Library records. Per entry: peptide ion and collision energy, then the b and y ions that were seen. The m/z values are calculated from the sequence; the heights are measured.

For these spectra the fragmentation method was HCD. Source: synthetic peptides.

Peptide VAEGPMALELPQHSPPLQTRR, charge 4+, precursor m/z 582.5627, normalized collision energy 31
1014.54 [5.6] (y18^2+),
986.03 [3.1] (y17^2+),
937.51 [20.7] (y16^2+),
898.43 [1.5] (b9),
871.99 [62.8] (y15^2+),
867.52 [2.0] (y7),
836.47 [66.1] (y14^2+),
779.93 [62.9] (y13^2+),
769.39 [1.9] (b8),
743.39 [3.4] (y20^3+),
719.71 [2.8] (y19^3+),
715.40 [40.7] (y12^2+),
676.70 [27.2] (y18^3+),
658.86 [100.0] (y11^2+),
657.69 [35.8] (y17^3+),
656.31 [2.0] (b7),
625.34 [8.6] (y16^3+),
610.34 [6.2] (y10^2+),
581.66 [26.6] (y15^3+),
557.98 [25.1] (y14^3+),
546.31 [14.7] (y9^2+),
520.29 [8.0] (y13^3+),
477.78 [13.5] (y8^2+),
477.27 [14.3] (y12^3+),
454.23 [1.1] (b5),
439.58 [25.8] (y11^3+),
434.26 [10.9] (y7^2+),
385.74 [0.7] (y6^2+),
364.54 [2.4] (y9^3+),
175.12 [6.3] (y1),
171.11 [64.5] (b2)

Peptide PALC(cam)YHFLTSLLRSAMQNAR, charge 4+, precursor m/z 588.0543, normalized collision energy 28
1034.51 [4.7] (y17^2+),
954.50 [5.1] (y16^2+),
872.97 [16.8] (y15^2+),
804.44 [60.3] (y14^2+),
751.39 [96.7] (y19^3+),
742.33 [12.4] (b6),
730.90 [63.7] (y13^2+),
727.71 [100.0] (y18^3+),
690.34 [34.7] (y6),
690.01 [27.3] (y17^3+),
674.36 [85.8] (y12^2+),
623.84 [29.3] (y11^2+),
621.32 [4.2] (b16^3+),
582.31 [31.3] (y15^3+),
523.78 [8.8] (y9^2+),
501.75 [4.0] (b8^2+),
445.20 [26.3] (b7^2+),
371.67 [36.6] (b6^2+),
310.15 [2.7] (y5^2+),
282.18 [3.8] (b3),
175.12 [13.3] (y1),
169.10 [21.7] (b2)

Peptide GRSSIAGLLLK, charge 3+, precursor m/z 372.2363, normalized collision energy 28
629.34 [23.6] (b7),
614.42 [73.1] (y6),
572.32 [8.9] (b6),
543.39 [92.9] (y5),
501.28 [80.9] (b5),
486.36 [14.2] (y4),
388.19 [100.0] (b4),
373.28 [42.9] (y3),
307.72 [4.4] (y6^2+),
260.20 [52.0] (y2),
243.69 [2.0] (y4^2+),
214.13 [5.1] (b2),
147.11 [45.8] (y1)

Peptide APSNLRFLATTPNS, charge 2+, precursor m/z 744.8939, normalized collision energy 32
1417.74 [0.2] (y13),
1320.69 [2.3] (y12),
1233.66 [0.9] (y11),
1172.64 [37.2] (b11),
1119.62 [0.9] (y10),
1071.59 [10.1] (b10),
1006.53 [1.4] (y9),
970.55 [11.3] (b9),
899.51 [9.2] (b8),
786.43 [2.5] (b7),
709.38 [0.2] (y13^2+),
692.37 [0.4] (b13^2+),
639.36 [4.4] (b6),
635.35 [0.3] (b12^2+),
617.33 [0.9] (y11^2+),
590.28 [0.5] (y6),
586.82 [0.7] (b11^2+),
536.30 [1.3] (b10^2+),
519.24 [0.5] (y5),
485.78 [3.6] (b9^2+),
483.26 [0.8] (b5),
450.26 [4.1] (b8^2+),
418.19 [12.6] (y4),
393.72 [0.5] (b7^2+),
370.17 [1.3] (b4),
317.15 [100.0] (y3),
256.13 [2.5] (b3),
220.09 [14.6] (y2),
169.10 [3.0] (b2),
106.05 [0.3] (y1)

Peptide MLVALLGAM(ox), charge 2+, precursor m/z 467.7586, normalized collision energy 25
698.43 [10.1] (b7),
690.39 [15.4] (y7),
591.32 [10.1] (y6),
528.32 [15.3] (b5),
520.28 [13.3] (y5),
415.24 [13.9] (b4),
407.20 [31.7] (y4),
344.20 [15.1] (b3),
294.11 [44.3] (y3),
245.13 [35.9] (b2),
237.09 [20.4] (y2),
166.05 [100.0] (y1)

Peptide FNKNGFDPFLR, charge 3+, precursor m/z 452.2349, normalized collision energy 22
965.48 [2.9] (y8),
851.44 [1.9] (y7),
823.37 [15.4] (b7),
708.35 [4.6] (b6),
647.35 [20.6] (y5),
604.31 [37.5] (y10^2+),
561.28 [4.4] (b5),
547.29 [25.2] (y9^2+),
532.32 [100.0] (y4),
504.26 [1.8] (b4),
460.72 [0.8] (b8^2+),
435.27 [13.9] (y3),
412.19 [40.1] (b7^2+),
397.71 [0.6] (y6^2+),
354.68 [2.5] (b6^2+),
324.18 [12.4] (y5^2+),
288.20 [5.7] (y2),
266.67 [66.8] (y4^2+),
262.12 [7.6] (b2),
175.12 [2.4] (y1)

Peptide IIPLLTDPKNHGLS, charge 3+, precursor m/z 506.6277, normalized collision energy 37
1194.65 [5.3] (y11),
1081.56 [16.2] (y10),
968.48 [18.7] (y9),
867.43 [8.0] (y8),
752.40 [93.7] (y7),
655.35 [16.3] (y6),
646.35 [9.5] (y12^2+),
597.83 [3.8] (y11^2+),
541.29 [15.6] (y10^2+),
527.26 [16.9] (y5),
484.74 [5.9] (y9^2+),
434.22 [1.8] (y8^2+),
413.21 [24.9] (y4),
376.71 [100.0] (y7^2+),
328.18 [1.8] (y6^2+),
324.23 [39.9] (b3),
276.16 [1.7] (y3),
227.18 [45.1] (b2),
219.13 [6.3] (y2),
207.11 [1.2] (y4^2+),
110.07 [8.1] (imm. H),
106.05 [7.8] (y1)

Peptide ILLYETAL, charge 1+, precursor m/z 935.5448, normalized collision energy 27
822.46 [3.2] (y7),
804.45 [58.5] (b7),
733.41 [34.5] (b6),
709.38 [12.8] (y6),
632.37 [50.2] (b5),
596.29 [33.1] (y5),
503.32 [32.6] (b4),
433.23 [15.1] (y4),
340.26 [100.0] (b3),
304.19 [20.4] (y3),
227.18 [63.3] (b2),
203.14 [4.8] (y2),
132.10 [1.9] (y1)